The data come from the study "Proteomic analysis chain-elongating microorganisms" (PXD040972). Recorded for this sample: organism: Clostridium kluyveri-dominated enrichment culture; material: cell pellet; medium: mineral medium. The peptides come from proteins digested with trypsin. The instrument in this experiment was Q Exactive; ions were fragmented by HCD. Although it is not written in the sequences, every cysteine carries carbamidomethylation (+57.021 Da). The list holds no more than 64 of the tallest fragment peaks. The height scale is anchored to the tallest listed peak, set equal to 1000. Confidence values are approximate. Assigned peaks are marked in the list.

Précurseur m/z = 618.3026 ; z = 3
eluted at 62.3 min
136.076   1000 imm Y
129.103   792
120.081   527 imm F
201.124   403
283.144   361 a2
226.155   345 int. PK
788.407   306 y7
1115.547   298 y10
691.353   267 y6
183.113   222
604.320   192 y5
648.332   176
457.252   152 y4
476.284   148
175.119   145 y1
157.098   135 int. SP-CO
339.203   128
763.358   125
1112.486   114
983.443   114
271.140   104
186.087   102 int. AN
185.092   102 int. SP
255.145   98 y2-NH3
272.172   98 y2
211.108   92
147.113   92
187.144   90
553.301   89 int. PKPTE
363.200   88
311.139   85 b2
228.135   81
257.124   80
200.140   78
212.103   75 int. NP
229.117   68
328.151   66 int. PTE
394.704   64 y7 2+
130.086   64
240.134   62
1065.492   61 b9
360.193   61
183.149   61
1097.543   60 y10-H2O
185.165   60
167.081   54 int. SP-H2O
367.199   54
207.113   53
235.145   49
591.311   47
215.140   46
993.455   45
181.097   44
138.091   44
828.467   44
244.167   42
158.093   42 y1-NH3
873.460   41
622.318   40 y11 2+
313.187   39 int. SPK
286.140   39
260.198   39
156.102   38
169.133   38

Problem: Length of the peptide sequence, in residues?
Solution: Its length is 16 residues.

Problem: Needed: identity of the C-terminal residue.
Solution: Residue: arginine (R).

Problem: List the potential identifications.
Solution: YFDSPKPTEPSFANPR
Probability correct: 0.99
Alternative assignments: none

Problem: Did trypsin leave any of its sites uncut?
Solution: No.

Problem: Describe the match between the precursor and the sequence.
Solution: The mass error is +3.7 ppm, as the calculated m/z is 618.3003.